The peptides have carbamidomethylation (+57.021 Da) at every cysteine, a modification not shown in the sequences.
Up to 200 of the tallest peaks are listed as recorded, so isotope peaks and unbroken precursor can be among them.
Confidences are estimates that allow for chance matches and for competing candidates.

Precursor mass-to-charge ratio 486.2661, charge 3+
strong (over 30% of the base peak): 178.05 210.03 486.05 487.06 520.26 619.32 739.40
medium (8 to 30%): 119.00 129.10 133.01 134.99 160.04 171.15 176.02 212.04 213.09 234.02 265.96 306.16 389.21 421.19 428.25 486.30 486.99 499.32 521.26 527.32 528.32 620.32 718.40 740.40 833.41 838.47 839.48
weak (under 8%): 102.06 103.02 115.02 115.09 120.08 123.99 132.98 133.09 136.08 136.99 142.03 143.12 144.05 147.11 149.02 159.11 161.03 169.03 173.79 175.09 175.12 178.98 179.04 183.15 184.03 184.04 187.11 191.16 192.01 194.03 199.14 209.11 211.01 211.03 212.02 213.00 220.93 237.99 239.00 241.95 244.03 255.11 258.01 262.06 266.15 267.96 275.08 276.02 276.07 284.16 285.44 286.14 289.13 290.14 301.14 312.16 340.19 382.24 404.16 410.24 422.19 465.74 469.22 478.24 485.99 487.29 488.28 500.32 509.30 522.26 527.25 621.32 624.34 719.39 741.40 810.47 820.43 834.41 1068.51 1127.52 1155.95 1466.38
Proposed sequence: KIADVPDVVVDRM
ID confidence: confident, 99%
Molecular formula: C63H109N17O20S | Theoretical neutral mass: 1455.7755 Da | Precursor mass error: +0.6 ppm | Bonds covered: 8 of 12 | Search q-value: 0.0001 | Protein: Isoform A of Calcium-transporting ATPase sarcoplasmic/endoplasmic reticulum type (SERCA, P22700-2) | Position in protein: 990-1002 | Taxon: Drosophila melanogaster | Observed mass: 1455.776 Da | Order not fixed by the main ion series: K1-D4, R12-M13
Assignments:
y4: 520.26
y5: 619.32
b7: 739.40
b5: 527.32
y3: 421.19
y2: 306.16
b8: 838.47
y4 iso1: 521.26
y5 iso1: 620.32
b7 iso1: 740.40
b8 iso1: 839.48
y6: 718.40
a5: 499.32
b4: 428.25
b5 iso1: 528.32
y7: 833.41
internal DVP: 312.16
y3-NH3: 404.16
y5 iso2: 621.32
y2-NH3: 289.13
a8: 810.47
b7 iso2: 741.40
y3 iso1: 422.19
y4 iso2: 522.26
y7 iso1: 834.41
b5-H2O: 509.30
b4-H2O: 410.24
a5 iso1: 500.32
internal ADV: 286.14
y8++: 465.74

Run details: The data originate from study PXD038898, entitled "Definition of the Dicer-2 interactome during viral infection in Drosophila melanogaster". Species sampled: Drosophila melanogaster. Sample details: material: whole adult flies; extract: anti-GFP immunoprecipitate. Proteins were cut into peptides with trypsin. The data come from Q Exactive.